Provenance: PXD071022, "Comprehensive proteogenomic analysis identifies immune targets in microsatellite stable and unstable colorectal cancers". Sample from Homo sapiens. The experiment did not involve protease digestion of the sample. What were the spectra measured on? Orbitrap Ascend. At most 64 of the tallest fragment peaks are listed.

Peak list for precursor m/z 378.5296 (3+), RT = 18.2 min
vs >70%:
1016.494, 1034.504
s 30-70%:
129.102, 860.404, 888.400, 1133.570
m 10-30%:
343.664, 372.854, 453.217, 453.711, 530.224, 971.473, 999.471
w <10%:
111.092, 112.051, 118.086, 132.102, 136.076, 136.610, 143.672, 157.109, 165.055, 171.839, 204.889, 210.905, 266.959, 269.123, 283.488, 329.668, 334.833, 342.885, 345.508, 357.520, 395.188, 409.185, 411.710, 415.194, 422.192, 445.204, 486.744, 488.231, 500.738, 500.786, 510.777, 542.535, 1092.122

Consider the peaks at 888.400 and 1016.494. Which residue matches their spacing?
Delta = 128.094; match: lysine (K) (residue mass 128.095).

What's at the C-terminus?
Valine [V].

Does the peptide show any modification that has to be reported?
No, none to report.

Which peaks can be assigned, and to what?
y1 118.086
b3 415.194
b4 530.224
b5^2+ 343.664
b6^2+ 409.185
b7 888.400
b8 1016.494
b2-NH3 269.123
b8-NH3 999.471
a7 860.404
p-NH3^3+ 372.854
p 1133.570

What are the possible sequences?
REEDRMAKV (0.99)

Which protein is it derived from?
Meiosis-specific nuclear structural protein 1 (MNS1, Q8NEH6), residues 280 to 288.

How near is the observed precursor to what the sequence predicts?
With a calculated m/z of 378.5292, the error comes to +1.0 ppm.

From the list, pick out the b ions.
b3, b4, b5, b6, b7 and b8.

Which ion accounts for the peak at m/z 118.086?
The ion y1 accounts for m/z 118.086: the last residue (V), charge 1+.